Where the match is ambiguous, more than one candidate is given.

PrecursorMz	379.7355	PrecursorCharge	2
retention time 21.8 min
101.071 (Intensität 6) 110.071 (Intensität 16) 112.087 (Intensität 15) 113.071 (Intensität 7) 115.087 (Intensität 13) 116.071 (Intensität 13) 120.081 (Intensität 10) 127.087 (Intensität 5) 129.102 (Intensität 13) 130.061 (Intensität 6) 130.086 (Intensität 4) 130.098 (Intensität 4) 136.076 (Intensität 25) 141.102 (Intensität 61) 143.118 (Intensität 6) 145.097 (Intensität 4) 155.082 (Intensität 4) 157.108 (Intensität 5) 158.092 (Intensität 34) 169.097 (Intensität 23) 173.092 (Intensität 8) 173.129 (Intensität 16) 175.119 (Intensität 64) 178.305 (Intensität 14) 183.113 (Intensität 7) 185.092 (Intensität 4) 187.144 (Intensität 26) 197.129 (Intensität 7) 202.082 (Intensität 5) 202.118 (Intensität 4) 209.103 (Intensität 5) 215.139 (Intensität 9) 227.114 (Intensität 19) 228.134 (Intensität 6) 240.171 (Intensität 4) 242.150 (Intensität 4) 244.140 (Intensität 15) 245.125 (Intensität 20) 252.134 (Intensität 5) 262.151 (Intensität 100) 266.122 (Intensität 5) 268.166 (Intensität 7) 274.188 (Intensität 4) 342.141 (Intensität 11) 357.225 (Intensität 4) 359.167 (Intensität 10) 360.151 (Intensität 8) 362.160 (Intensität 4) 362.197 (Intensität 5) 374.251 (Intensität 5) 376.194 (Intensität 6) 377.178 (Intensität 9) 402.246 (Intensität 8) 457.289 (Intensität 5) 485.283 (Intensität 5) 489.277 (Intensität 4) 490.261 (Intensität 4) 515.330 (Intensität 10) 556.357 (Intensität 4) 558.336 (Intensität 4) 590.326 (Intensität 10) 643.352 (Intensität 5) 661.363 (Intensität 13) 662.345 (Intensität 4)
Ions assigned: y1 +R at 175.119, y4 +LGG at 402.246, y5 +L at 515.330, b2 +RS at 244.140, b3 +L at 357.225, y1-H2O at 157.108, y1-NH3 at 158.092, b2-NH3 at 227.114, R-NH3 immonium at 112.087
Suggested sequence: RSLLGGR, probability 0.50

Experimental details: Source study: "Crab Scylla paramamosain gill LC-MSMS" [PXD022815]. organism=Scylla paramamosain. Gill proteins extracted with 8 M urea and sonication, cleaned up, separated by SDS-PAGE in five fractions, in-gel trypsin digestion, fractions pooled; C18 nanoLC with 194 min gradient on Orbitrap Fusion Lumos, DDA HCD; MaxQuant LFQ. Proteolysis was carried out with trypsin. Instrument: Orbitrap Fusion Lumos, HCD.